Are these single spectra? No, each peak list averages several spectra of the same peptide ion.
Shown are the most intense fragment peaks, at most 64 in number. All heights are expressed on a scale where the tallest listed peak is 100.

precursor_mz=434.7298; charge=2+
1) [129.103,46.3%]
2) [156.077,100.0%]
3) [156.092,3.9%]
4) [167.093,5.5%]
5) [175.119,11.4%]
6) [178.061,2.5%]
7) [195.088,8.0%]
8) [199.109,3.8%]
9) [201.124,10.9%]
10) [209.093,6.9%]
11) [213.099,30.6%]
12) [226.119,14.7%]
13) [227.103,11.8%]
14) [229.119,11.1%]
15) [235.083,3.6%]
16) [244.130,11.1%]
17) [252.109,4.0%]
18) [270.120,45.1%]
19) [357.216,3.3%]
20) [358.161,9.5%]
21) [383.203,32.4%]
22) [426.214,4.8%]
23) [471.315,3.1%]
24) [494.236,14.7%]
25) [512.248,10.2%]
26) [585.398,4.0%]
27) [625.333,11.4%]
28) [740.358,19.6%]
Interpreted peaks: y1 156.077, y2-H2O 195.088, int. DL-CO 201.124, y2 213.099, b2-H2O 226.119, b2-NH3 227.103, int. DL 229.119, b2 244.130, y3-H2O 252.109, y3 270.120, b3 357.216, int. DLE 358.161, y4 383.203, p-NH3++ 426.214, y5-H2O 494.236, y5 512.248, y6 625.333, y7 740.358
Proposed peptides:
  KDLELGGH	confident
Mods: none | Chemical formula: C37H61N11O13 | Monoisotopic mass: 867.4450 Da | Explained intensity: 80%

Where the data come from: This one is from Escherichia coli. Fragmentation was carried out by HCD.